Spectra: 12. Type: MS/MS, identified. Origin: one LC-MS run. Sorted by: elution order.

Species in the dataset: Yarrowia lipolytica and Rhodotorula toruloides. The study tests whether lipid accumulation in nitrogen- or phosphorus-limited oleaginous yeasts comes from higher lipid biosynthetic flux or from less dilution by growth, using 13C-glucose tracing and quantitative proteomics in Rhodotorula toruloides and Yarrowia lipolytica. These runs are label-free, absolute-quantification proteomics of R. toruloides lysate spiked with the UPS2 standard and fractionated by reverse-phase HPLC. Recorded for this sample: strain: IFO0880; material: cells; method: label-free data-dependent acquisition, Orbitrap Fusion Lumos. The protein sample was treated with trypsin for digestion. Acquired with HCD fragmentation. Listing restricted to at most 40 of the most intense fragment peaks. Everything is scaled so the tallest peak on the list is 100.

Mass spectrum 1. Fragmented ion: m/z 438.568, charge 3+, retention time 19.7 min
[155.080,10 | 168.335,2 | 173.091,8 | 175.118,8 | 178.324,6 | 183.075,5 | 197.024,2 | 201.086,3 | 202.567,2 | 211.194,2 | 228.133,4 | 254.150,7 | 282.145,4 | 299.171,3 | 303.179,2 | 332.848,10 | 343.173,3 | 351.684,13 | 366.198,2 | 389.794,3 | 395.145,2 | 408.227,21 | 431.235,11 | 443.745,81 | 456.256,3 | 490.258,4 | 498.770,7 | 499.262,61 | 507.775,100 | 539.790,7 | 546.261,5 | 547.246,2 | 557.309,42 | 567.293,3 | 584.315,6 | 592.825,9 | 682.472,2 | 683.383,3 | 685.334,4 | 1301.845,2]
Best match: EAVQAIRDQQR
Match confidence: confident, 99%
Could also be: -
Chemical formula: C53H92N20O19
Calculated mass: 1312.6848 Da
Neutral mass: 1312.682 Da
Fragment assignments:
[155.080,10 [unknown] | 168.335,2 [unknown] | 173.091,8 [a2] | 175.118,8 [y1] | 178.324,6 [unknown] | 183.075,5 [b2-18] | 197.024,2 [unknown] | 201.086,3 [b2] | 202.567,2 [unknown] | 211.194,2 [unknown] | 228.133,4 [internal-VQ] | 254.150,7 [unknown] | 282.145,4 [b3-18] | 299.171,3 [internal-AVQ] | 303.179,2 [y2] | 332.848,10 [unknown] | 343.173,3 [y5-17(2+)] | 351.684,13 [y5(2+)] | 366.198,2 [unknown] | 389.794,3 [unknown] | 395.145,2 [unknown] | 408.227,21 [y6(2+)] | 431.235,11 [y3] | 443.745,81 [y7(2+)] | 456.256,3 [internal-AIRD] | 490.258,4 [unknown] | 498.770,7 [y8-18(2+)] | 499.262,61 [y8-17(2+)] | 507.775,100 [y8(2+)] | 539.790,7 [unknown] | 546.261,5 [y4] | 547.246,2 [unknown] | 557.309,42 [y9(2+)] | 567.293,3 [unknown] | 584.315,6 [y10-17(2+)] | 592.825,9 [y10(2+)] | 682.472,2 [unknown] | 683.383,3 [unknown] | 685.334,4 [y5-17] | 1301.845,2 [unknown]]

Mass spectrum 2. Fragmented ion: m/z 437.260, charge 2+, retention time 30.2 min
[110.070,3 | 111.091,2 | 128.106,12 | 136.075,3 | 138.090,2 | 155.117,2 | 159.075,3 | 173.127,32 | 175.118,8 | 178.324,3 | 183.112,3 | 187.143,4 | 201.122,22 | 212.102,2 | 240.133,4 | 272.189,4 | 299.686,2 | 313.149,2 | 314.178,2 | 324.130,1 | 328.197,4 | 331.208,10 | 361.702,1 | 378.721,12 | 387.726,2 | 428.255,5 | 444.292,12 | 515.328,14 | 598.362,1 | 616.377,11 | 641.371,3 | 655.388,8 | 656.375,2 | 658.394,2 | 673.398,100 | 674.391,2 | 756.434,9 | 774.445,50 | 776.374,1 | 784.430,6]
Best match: VTGTALGVR
Match confidence: confident, 99%
Could also be: -
Chemical formula: C37H68N12O12
Calculated mass: 872.5080 Da
Neutral mass: 872.505 Da
Fragment assignments:
[110.070,3 [unknown] | 111.091,2 [unknown] | 128.106,12 [unknown] | 136.075,3 [unknown] | 138.090,2 [unknown] | 155.117,2 [unknown] | 159.075,3 [internal-TG] | 173.127,32 [a2] | 175.118,8 [y1] | 178.324,3 [unknown] | 183.112,3 [b2-18] | 187.143,4 [unknown] | 201.122,22 [b2] | 212.102,2 [unknown] | 240.133,4 [b3-18] | 272.189,4 [unknown] | 299.686,2 [y6-18(2+)] | 313.149,2 [unknown] | 314.178,2 [y3-17] | 324.130,1 [unknown] | 328.197,4 [y7-18(2+)] | 331.208,10 [y3] | 361.702,1 [unknown] | 378.721,12 [y8-18(2+)] | 387.726,2 [y8(2+)] | 428.255,5 [parent-18(2+)] | 444.292,12 [y4] | 515.328,14 [y5] | 598.362,1 [y6-18] | 616.377,11 [y6] | 641.371,3 [unknown] | 655.388,8 [y7-18] | 656.375,2 [y7-17] | 658.394,2 [unknown] | 673.398,100 [y7] | 674.391,2 [unknown] | 756.434,9 [y8-18] | 774.445,50 [y8] | 776.374,1 [unknown] | 784.430,6 [unknown]]

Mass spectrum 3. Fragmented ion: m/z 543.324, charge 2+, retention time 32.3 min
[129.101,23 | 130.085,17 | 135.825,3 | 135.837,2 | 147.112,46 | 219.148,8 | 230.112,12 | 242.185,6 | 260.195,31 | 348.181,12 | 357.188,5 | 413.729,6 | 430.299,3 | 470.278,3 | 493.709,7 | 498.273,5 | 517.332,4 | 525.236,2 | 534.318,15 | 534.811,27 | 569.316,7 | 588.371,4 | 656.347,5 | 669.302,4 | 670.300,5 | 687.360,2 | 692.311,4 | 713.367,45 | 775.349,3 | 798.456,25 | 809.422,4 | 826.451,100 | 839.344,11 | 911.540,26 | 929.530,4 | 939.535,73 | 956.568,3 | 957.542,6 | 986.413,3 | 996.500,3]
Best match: RGQGVASGLLK
Match confidence: confident, 99%
Could also be: -
Chemical formula: C46H84N16O14
Calculated mass: 1084.6353 Da
Protein: BY PROTMAP: gi|472584259|gb|EMS21865.1| arylalkylamine N-acetyltransferase [Rhodosporidium toruloides NP11] gi|647394415|emb|CDR35644.1| RHTO0S01e03950g1_1 [Rhodosporidium toruloides] (FGENESH: predicted gene_10.183, A0A0K3CM13)
Species: Rhodotorula toruloides
Neutral mass: 1084.633 Da
Fragment assignments:
[129.101,23 [y1-18] | 130.085,17 [y1-17] | 135.825,3 [unknown] | 135.837,2 [unknown] | 147.112,46 [y1] | 219.148,8 [unknown] | 230.112,12 [unknown] | 242.185,6 [y2-18] | 260.195,31 [y2] | 348.181,12 [b8-18(2+)] | 357.188,5 [b8(2+)] | 413.729,6 [b9(2+)] | 430.299,3 [y4] | 470.278,3 [b10(2+)] | 493.709,7 [unknown] | 498.273,5 [b5] | 517.332,4 [y5] | 525.236,2 [unknown] | 534.318,15 [parent-18(2+)] | 534.811,27 [parent-17(2+)] | 569.316,7 [b6] | 588.371,4 [y6] | 656.347,5 [b7] | 669.302,4 [unknown] | 670.300,5 [unknown] | 687.360,2 [unknown] | 692.311,4 [unknown] | 713.367,45 [b8] | 775.349,3 [unknown] | 798.456,25 [a9] | 809.422,4 [b9-17] | 826.451,100 [b9] | 839.344,11 [unknown] | 911.540,26 [y10-18] | 929.530,4 [y10] | 939.535,73 [b10] | 956.568,3 [unknown] | 957.542,6 [unknown] | 986.413,3 [unknown] | 996.500,3 [unknown]]

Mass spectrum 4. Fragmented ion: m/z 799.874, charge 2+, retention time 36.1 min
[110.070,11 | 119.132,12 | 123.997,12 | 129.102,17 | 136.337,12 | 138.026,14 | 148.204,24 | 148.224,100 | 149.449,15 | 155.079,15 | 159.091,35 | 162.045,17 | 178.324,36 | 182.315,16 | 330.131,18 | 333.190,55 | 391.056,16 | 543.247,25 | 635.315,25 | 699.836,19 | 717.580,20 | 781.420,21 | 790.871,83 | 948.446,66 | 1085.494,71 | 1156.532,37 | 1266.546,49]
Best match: EAELAHGSVEGGEWK
Match confidence: probable, 90%
Could also be: -
Chemical formula: C69H103N19O25
Calculated mass: 1597.7372 Da
Protein: Actin cytoskeleton organization protein (FGENESH: predicted gene_7.191, A0A0K3CHD2)
Species: Rhodotorula toruloides
Neutral mass: 1597.733 Da
Fragment assignments:
[110.070,11 [immonium H] | 119.132,12 [unknown] | 123.997,12 [unknown] | 129.102,17 [y1-18] | 136.337,12 [unknown] | 138.026,14 [unknown] | 148.204,24 [unknown] | 148.224,100 [unknown] | 149.449,15 [unknown] | 155.079,15 [unknown] | 159.091,35 [immonium W] | 162.045,17 [unknown] | 178.324,36 [unknown] | 182.315,16 [unknown] | 330.131,18 [b3] | 333.190,55 [y2] | 391.056,16 [unknown] | 543.247,25 [y10(2+)] | 635.315,25 [y12(2+)] | 699.836,19 [y13(2+)] | 717.580,20 [unknown] | 781.420,21 [unknown] | 790.871,83 [parent-18(2+)] | 948.446,66 [y9] | 1085.494,71 [y10] | 1156.532,37 [y11] | 1266.546,49 [b13]]

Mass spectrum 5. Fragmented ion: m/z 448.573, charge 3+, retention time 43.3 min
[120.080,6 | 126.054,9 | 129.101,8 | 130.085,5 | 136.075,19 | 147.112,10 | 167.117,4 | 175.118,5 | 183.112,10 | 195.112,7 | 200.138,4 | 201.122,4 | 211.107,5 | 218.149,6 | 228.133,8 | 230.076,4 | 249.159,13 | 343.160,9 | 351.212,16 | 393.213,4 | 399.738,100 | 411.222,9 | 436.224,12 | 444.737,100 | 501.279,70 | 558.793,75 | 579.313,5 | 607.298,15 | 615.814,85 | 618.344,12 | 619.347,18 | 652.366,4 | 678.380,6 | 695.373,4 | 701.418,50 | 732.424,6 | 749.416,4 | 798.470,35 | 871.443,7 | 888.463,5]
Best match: LNDIPFERPSR
Match confidence: confident, 99%
Could also be: -
Chemical formula: C59H94N18O18
Calculated mass: 1342.6993 Da
Neutral mass: 1342.697 Da
Fragment assignments:
[120.080,6 [immonium F] | 126.054,9 [unknown] | 129.101,8 [unknown] | 130.085,5 [unknown] | 136.075,19 [unknown] | 147.112,10 [unknown] | 167.117,4 [unknown] | 175.118,5 [y1] | 183.112,10 [unknown] | 195.112,7 [unknown] | 200.138,4 [a2] | 201.122,4 [unknown] | 211.107,5 [b2-17] | 218.149,6 [unknown] | 228.133,8 [b2] | 230.076,4 [internal-ND] | 249.159,13 [unknown] | 343.160,9 [b3] | 351.212,16 [unknown] | 393.213,4 [unknown] | 399.738,100 [unknown] | 411.222,9 [unknown] | 436.224,12 [y7-17(2+)] | 444.737,100 [y7(2+)] | 501.279,70 [y8(2+)] | 558.793,75 [y9(2+)] | 579.313,5 [unknown] | 607.298,15 [y10-17(2+)] | 615.814,85 [y10(2+)] | 618.344,12 [unknown] | 619.347,18 [unknown] | 652.366,4 [unknown] | 678.380,6 [unknown] | 695.373,4 [unknown] | 701.418,50 [unknown] | 732.424,6 [unknown] | 749.416,4 [unknown] | 798.470,35 [unknown] | 871.443,7 [y7-17] | 888.463,5 [y7]]

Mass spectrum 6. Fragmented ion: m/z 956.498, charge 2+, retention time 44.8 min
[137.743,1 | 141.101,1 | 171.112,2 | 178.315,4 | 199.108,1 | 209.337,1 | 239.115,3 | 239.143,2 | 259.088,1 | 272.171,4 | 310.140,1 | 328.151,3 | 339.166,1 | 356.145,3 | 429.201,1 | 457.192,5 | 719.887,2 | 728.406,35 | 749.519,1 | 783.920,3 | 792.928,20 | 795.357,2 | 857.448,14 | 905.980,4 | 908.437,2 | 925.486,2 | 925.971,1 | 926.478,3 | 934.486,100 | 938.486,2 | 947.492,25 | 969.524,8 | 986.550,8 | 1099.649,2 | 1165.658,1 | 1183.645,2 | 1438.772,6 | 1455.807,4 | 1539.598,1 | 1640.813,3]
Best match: TPEEPASTLPVYAQRPR
Match confidence: probable, 90%
Could also be: -
Chemical formula: C84H134N24O27
Calculated mass: 1910.9850 Da
Neutral mass: 1910.981 Da
Fragment assignments:
[137.743,1 [unknown] | 141.101,1 [unknown] | 171.112,2 [a2] | 178.315,4 [unknown] | 199.108,1 [b2] | 209.337,1 [unknown] | 239.115,3 [unknown] | 239.143,2 [unknown] | 259.088,1 [unknown] | 272.171,4 [y2] | 310.140,1 [b3-18] | 328.151,3 [b3] | 339.166,1 [unknown] | 356.145,3 [internal-PEE] | 429.201,1 [unknown] | 457.192,5 [b4] | 719.887,2 [y13-17(2+)] | 728.406,35 [y13(2+)] | 749.519,1 [unknown] | 783.920,3 [y14-18(2+)] | 792.928,20 [y14(2+)] | 795.357,2 [b8-18] | 857.448,14 [y15(2+)] | 905.980,4 [y16(2+)] | 908.437,2 [b9-18] | 925.486,2 [unknown] | 925.971,1 [unknown] | 926.478,3 [unknown] | 934.486,100 [unknown] | 938.486,2 [unknown] | 947.492,25 [parent-18(2+)] | 969.524,8 [y8-17] | 986.550,8 [y8] | 1099.649,2 [unknown] | 1165.658,1 [unknown] | 1183.645,2 [unknown] | 1438.772,6 [y13-17] | 1455.807,4 [y13] | 1539.598,1 [unknown] | 1640.813,3 [b15]]

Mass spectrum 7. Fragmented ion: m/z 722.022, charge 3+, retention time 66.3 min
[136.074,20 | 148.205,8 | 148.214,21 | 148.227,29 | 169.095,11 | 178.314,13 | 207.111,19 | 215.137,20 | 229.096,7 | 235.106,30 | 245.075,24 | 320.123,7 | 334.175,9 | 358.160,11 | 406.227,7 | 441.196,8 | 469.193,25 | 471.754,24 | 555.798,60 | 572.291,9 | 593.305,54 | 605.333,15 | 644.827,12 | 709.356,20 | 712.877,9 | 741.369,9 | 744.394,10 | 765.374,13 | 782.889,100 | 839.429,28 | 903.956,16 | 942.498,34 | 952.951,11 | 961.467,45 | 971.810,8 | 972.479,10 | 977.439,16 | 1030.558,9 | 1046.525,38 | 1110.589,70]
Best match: EIDEIFENKPDQLPTYGR
Match confidence: probable, 90%
Could also be: -
Chemical formula: C96H146N24O33
Calculated mass: 2163.0484 Da
Neutral mass: 2163.044 Da
Fragment assignments:
[136.074,20 [immonium Y] | 148.205,8 [unknown] | 148.214,21 [unknown] | 148.227,29 [unknown] | 169.095,11 [unknown] | 178.314,13 [unknown] | 207.111,19 [unknown] | 215.137,20 [a2] | 229.096,7 [unknown] | 235.106,30 [unknown] | 245.075,24 [internal-DE] | 320.123,7 [unknown] | 334.175,9 [unknown] | 358.160,11 [b3] | 406.227,7 [unknown] | 441.196,8 [unknown] | 469.193,25 [b4-18] | 471.754,24 [unknown] | 555.798,60 [unknown] | 572.291,9 [unknown] | 593.305,54 [y5] | 605.333,15 [unknown] | 644.827,12 [unknown] | 709.356,20 [y12(2+)] | 712.877,9 [unknown] | 741.369,9 [unknown] | 744.394,10 [unknown] | 765.374,13 [unknown] | 782.889,100 [y13(2+)] | 839.429,28 [y14(2+)] | 903.956,16 [y15(2+)] | 942.498,34 [unknown] | 952.951,11 [y16-17(2+)] | 961.467,45 [y16(2+)] | 971.810,8 [unknown] | 972.479,10 [unknown] | 977.439,16 [unknown] | 1030.558,9 [unknown] | 1046.525,38 [y9] | 1110.589,70 [unknown]]

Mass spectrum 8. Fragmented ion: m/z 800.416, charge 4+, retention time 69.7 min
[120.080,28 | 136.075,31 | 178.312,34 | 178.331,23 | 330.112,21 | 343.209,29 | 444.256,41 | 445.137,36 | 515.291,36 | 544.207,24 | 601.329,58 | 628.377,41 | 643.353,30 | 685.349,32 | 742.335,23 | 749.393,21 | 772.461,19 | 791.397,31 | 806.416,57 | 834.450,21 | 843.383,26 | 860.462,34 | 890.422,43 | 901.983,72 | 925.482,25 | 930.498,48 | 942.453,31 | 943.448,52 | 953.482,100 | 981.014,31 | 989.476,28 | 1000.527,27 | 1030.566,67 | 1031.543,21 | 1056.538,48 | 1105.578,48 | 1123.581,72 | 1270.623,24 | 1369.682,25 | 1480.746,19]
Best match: RTSLNAYFPSTTGPPKPPSPLVSSDPLTDR
Match confidence: probable, 90%
Could also be: -
Chemical formula: C142H224N38O46
Calculated mass: 3197.6357 Da
Neutral mass: 3197.635 Da
Fragment assignments:
[120.080,28 [immonium F] | 136.075,31 [immonium Y] | 178.312,34 [unknown] | 178.331,23 [unknown] | 330.112,21 [unknown] | 343.209,29 [unknown] | 444.256,41 [unknown] | 445.137,36 [unknown] | 515.291,36 [unknown] | 544.207,24 [unknown] | 601.329,58 [y5] | 628.377,41 [unknown] | 643.353,30 [b6] | 685.349,32 [unknown] | 742.335,23 [unknown] | 749.393,21 [y22(3+)] | 772.461,19 [unknown] | 791.397,31 [unknown] | 806.416,57 [b7] | 834.450,21 [unknown] | 843.383,26 [unknown] | 860.462,34 [unknown] | 890.422,43 [y8] | 901.983,72 [y17(2+)] | 925.482,25 [a8] | 930.498,48 [y18(2+)] | 942.453,31 [unknown] | 943.448,52 [unknown] | 953.482,100 [b8] | 981.014,31 [y19(2+)] | 989.476,28 [y9] | 1000.527,27 [b19(2+)] | 1030.566,67 [unknown] | 1031.543,21 [y20(2+)] | 1056.538,48 [unknown] | 1105.578,48 [b21(2+)] | 1123.581,72 [y22(2+)] | 1270.623,24 [unknown] | 1369.682,25 [unknown] | 1480.746,19 [y14]]

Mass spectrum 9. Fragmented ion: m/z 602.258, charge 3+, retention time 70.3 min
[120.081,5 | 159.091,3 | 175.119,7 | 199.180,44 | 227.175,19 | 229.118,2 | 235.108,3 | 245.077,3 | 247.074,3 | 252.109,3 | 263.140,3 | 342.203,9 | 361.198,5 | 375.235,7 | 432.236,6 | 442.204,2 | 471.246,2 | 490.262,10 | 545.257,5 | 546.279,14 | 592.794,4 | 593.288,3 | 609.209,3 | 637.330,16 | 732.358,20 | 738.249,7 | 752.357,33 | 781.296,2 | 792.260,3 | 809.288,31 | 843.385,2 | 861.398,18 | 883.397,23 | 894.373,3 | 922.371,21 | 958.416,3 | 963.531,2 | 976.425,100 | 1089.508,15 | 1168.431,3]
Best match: NHC[Nethylmaleimide]EEALMDFDSLR
Match confidence: confident, 99%
Could also be: -
Chemical formula: C75H113N21O27S2
Calculated mass: 1803.7556 Da
Neutral mass: 1803.752 Da
Fragment assignments:
[120.081,5 [immonium F] | 159.091,3 [unknown] | 175.119,7 [y1] | 199.180,44 [unknown] | 227.175,19 [unknown] | 229.118,2 [unknown] | 235.108,3 [unknown] | 245.077,3 [unknown] | 247.074,3 [unknown] | 252.109,3 [b2] | 263.140,3 [unknown] | 342.203,9 [unknown] | 361.198,5 [unknown] | 375.235,7 [y3] | 432.236,6 [unknown] | 442.204,2 [y7(2+)] | 471.246,2 [unknown] | 490.262,10 [y4] | 545.257,5 [unknown] | 546.279,14 [unknown] | 592.794,4 [unknown] | 593.288,3 [unknown] | 609.209,3 [b4] | 637.330,16 [y5] | 732.358,20 [unknown] | 738.249,7 [b5] | 752.357,33 [y6] | 781.296,2 [a6] | 792.260,3 [b6-17] | 809.288,31 [b6] | 843.385,2 [unknown] | 861.398,18 [unknown] | 883.397,23 [y7] | 894.373,3 [a7] | 922.371,21 [b7] | 958.416,3 [unknown] | 963.531,2 [unknown] | 976.425,100 [unknown] | 1089.508,15 [unknown] | 1168.431,3 [b9]]
Looks chimeric with: LLDEWNAWR/2 at m/z 601.80, with b2 (227.175), b3 (342.203), y2 (361.198), y3 (432.236), b4 (471.246), y4 (546.279), y5 (732.358), y6 (861.398), y7 (976.425), y8 (1089.508)

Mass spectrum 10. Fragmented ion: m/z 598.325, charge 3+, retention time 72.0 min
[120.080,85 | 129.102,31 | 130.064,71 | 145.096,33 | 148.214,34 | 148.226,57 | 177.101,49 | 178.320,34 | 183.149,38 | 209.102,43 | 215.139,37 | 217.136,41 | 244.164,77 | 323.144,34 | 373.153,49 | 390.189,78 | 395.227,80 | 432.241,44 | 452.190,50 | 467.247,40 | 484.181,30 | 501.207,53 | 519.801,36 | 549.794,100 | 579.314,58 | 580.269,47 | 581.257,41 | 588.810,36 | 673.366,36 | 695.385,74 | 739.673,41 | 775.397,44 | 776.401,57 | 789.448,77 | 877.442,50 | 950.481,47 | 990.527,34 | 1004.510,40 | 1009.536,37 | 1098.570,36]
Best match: APIYHLPPDPLFPSTK
Match confidence: probable, 90%
Could also be: -
Chemical formula: C87H129N19O22
Calculated mass: 1791.9560 Da
Neutral mass: 1791.953 Da
Fragment assignments:
[120.080,85 [immonium F] | 129.102,31 [y1-18] | 130.064,71 [unknown] | 145.096,33 [unknown] | 148.214,34 [unknown] | 148.226,57 [unknown] | 177.101,49 [unknown] | 178.320,34 [unknown] | 183.149,38 [unknown] | 209.102,43 [unknown] | 215.139,37 [unknown] | 217.136,41 [unknown] | 244.164,77 [unknown] | 323.144,34 [unknown] | 373.153,49 [unknown] | 390.189,78 [unknown] | 395.227,80 [y7(2+)] | 432.241,44 [y4] | 452.190,50 [unknown] | 467.247,40 [unknown] | 484.181,30 [unknown] | 501.207,53 [unknown] | 519.801,36 [unknown] | 549.794,100 [y10(2+)] | 579.314,58 [y5] | 580.269,47 [unknown] | 581.257,41 [unknown] | 588.810,36 [unknown] | 673.366,36 [unknown] | 695.385,74 [b6] | 739.673,41 [unknown] | 775.397,44 [unknown] | 776.401,57 [unknown] | 789.448,77 [y7] | 877.442,50 [unknown] | 950.481,47 [unknown] | 990.527,34 [unknown] | 1004.510,40 [b9] | 1009.536,37 [unknown] | 1098.570,36 [y10]]

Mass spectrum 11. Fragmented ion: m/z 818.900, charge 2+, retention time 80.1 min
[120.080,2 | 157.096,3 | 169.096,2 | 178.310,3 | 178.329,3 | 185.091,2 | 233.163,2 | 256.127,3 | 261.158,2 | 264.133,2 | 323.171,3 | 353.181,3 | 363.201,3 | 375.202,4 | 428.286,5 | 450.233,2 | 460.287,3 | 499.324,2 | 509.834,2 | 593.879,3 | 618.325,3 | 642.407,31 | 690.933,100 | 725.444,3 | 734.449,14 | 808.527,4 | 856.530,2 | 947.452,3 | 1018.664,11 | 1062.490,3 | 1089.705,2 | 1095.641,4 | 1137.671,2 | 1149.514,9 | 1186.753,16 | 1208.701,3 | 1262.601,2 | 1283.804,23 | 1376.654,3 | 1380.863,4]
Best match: IFNLSDEGWDAITR
Match confidence: probable, 90%
Could also be: -
Chemical formula: C73H109N19O24
Calculated mass: 1635.7893 Da
Neutral mass: 1635.785 Da
Fragment assignments:
[120.080,2 [immonium F] | 157.096,3 [unknown] | 169.096,2 [unknown] | 178.310,3 [unknown] | 178.329,3 [unknown] | 185.091,2 [unknown] | 233.163,2 [a2] | 256.127,3 [unknown] | 261.158,2 [b2] | 264.133,2 [unknown] | 323.171,3 [unknown] | 353.181,3 [unknown] | 363.201,3 [unknown] | 375.202,4 [b3] | 428.286,5 [unknown] | 450.233,2 [unknown] | 460.287,3 [y4] | 499.324,2 [unknown] | 509.834,2 [unknown] | 593.879,3 [unknown] | 618.325,3 [unknown] | 642.407,31 [unknown] | 690.933,100 [unknown] | 725.444,3 [unknown] | 734.449,14 [unknown] | 808.527,4 [unknown] | 856.530,2 [unknown] | 947.452,3 [y8] | 1018.664,11 [unknown] | 1062.490,3 [b9] | 1089.705,2 [unknown] | 1095.641,4 [unknown] | 1137.671,2 [unknown] | 1149.514,9 [y10] | 1186.753,16 [unknown] | 1208.701,3 [unknown] | 1262.601,2 [y11] | 1283.804,23 [unknown] | 1376.654,3 [y12] | 1380.863,4 [unknown]]

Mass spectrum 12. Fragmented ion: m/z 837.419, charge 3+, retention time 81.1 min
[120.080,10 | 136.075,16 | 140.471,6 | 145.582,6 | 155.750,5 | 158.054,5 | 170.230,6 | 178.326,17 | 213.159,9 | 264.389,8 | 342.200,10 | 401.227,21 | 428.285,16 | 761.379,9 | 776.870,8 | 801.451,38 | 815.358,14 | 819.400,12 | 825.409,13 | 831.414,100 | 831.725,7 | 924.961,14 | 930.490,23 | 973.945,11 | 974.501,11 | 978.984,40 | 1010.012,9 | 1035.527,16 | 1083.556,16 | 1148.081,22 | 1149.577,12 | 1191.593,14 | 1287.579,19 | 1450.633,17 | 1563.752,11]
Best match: QSEFAVIREDEYLEPFEPAIK
Match confidence: probable, 90%
Could also be: -
Chemical formula: C115H172N26O37
Calculated mass: 2509.2377 Da
Protein: 1,4-alpha-glucan-branching enzyme (FGENESH: predicted gene_2.602, A0A0K3CA92)
Species: Rhodotorula toruloides
Neutral mass: 2509.235 Da
Fragment assignments:
[120.080,10 [immonium F] | 136.075,16 [immonium Y] | 140.471,6 [unknown] | 145.582,6 [unknown] | 155.750,5 [unknown] | 158.054,5 [unknown] | 170.230,6 [unknown] | 178.326,17 [unknown] | 213.159,9 [internal-VI] | 264.389,8 [unknown] | 342.200,10 [unknown] | 401.227,21 [y7(2+)] | 428.285,16 [y4] | 761.379,9 [unknown] | 776.870,8 [unknown] | 801.451,38 [y7] | 815.358,14 [unknown] | 819.400,12 [unknown] | 825.409,13 [unknown] | 831.414,100 [parent-18(3+)] | 831.725,7 [unknown] | 924.961,14 [y15(2+)] | 930.490,23 [y8] | 973.945,11 [unknown] | 974.501,11 [y16(2+)] | 978.984,40 [unknown] | 1010.012,9 [y17(2+)] | 1035.527,16 [unknown] | 1083.556,16 [y18(2+)] | 1148.081,22 [y19(2+)] | 1149.577,12 [unknown] | 1191.593,14 [y20(2+)] | 1287.579,19 [b11-17] | 1450.633,17 [b12-17] | 1563.752,11 [unknown]]